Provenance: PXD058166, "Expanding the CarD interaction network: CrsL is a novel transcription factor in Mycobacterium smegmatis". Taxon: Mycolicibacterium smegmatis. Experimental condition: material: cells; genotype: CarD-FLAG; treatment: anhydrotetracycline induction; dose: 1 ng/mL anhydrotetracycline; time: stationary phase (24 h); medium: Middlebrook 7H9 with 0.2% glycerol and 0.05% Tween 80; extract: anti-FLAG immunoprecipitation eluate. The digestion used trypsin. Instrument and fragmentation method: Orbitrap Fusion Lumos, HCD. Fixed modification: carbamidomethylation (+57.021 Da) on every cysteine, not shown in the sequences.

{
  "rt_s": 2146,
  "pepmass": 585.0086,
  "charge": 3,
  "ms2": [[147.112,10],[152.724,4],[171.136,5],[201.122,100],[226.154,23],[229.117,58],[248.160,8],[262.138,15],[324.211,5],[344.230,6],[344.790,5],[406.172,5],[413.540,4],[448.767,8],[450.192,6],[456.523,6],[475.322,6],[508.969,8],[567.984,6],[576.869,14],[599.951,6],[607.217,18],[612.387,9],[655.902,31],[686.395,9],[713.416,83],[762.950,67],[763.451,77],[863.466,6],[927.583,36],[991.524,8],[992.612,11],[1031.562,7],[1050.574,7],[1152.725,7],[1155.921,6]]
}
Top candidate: DLVDSAPKPLLEKVTK
Est. probability: 99%
Close rivals: none
Molecular formula: C79H137N19O25; Calculated mass: 1752.0033 Da; Precursor error: +0.4 ppm; Cleavages seen: 9 of 15; Source protein: Large ribosomal subunit protein bL12 (rplL, I7G5C1); Organism: Mycolicibacterium smegmatis; Order not fixed by the main ion series: D1-L2, P7-K8, P9-E12, K13-V14
Identified fragments: 147.112 is y1; 201.122 is a2; 226.154 is PK internal; 229.117 is b2; 248.160 is y2; 475.322 is y4; 508.969 is y14^3+; 576.869 is y10^2+; 612.387 is y11^2+; 655.902 is y12^2+; 713.416 is y13^2+; 762.950 is y14^2+; 763.451 is y14^2+ M+1; 927.583 is y8; 1152.725 is y10